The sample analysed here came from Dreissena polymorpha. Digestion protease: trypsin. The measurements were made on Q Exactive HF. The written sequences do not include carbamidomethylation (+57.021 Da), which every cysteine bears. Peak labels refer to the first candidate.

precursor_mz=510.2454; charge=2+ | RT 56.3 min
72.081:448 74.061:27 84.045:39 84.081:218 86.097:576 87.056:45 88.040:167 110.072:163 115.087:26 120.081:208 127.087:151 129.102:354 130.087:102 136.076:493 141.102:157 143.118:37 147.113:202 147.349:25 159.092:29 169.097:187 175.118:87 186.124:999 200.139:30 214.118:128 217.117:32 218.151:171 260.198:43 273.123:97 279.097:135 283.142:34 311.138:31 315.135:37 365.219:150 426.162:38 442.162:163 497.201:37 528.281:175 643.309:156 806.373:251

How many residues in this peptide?
It has 8 residues.

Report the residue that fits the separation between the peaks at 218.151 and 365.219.
The step is 147.068; phenylalanine (F) has residue mass 147.068 and matches it.

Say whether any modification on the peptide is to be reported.
Modifications to report: none.

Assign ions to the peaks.
147.11 -> y1+, 218.15 -> y2+, 365.22 -> y3+, 528.28 -> y4+, 643.31 -> y5+, 806.37 -> y6+, 214.12 -> b2+, 129.10 -> y1-H2O+, 130.09 -> y1-NH3+, 200.14 -> y2-H2O+, 87.06 -> a1+, 186.12 -> a2+, 279.10 -> internal YD, 311.14 -> internal YF, 442.16 -> internal YDY, 497.20 -> internal DYFA, 72.08 -> imm(V), 84.08 -> imm(K-NH3), 88.04 -> imm(D), 120.08 -> imm(F), 136.08 -> imm(Y)

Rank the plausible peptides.
1. NVYDYFAK [0.99]

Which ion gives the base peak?
The peak at m/z 186.124 is the ion a2+, which here means the first 2 residues (NV), charge 1+, minus CO.

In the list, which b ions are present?
b2.

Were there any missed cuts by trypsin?
No missed cleavages.